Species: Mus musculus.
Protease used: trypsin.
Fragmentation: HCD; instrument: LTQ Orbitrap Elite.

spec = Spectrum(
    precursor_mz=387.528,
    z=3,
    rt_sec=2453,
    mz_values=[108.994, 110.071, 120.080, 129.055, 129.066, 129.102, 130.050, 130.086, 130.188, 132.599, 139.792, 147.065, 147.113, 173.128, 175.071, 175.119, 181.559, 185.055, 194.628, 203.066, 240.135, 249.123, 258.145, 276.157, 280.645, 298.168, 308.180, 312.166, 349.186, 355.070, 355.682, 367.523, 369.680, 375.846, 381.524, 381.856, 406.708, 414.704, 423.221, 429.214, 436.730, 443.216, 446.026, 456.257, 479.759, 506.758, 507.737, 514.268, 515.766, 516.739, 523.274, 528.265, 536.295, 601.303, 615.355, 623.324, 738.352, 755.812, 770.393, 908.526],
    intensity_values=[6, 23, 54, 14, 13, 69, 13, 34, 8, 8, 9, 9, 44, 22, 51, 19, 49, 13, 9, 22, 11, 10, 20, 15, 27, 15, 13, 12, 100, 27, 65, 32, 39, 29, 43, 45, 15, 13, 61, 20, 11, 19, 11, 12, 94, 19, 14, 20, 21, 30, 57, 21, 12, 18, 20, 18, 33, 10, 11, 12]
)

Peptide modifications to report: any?
No modifications to list.

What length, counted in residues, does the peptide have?
A total of 9 residues.

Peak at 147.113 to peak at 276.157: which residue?
Observed difference: 129.044. Matching residue: glutamate (E). Residue mass: 129.043.

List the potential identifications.
DSLREHFEK, probability 99%

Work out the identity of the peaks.
mz,ion
110.071,Imm-H
120.080,Imm-F
129.102,y1-18
130.086,y1-17
147.113,y1
175.071,a2
185.055,b2-18
203.066,b2
258.145,y2-18
276.157,y2
280.645,y4^2
349.186,y8^3
369.680,b6^2
381.524,precursor-18^3
381.856,precursor-17^3
414.704,y6-17^2
423.221,y3
443.216,b7^2
479.759,y7^2
507.737,b8^2
514.268,y8-18^2
523.274,y8^2
536.295,internal LREH
738.352,b6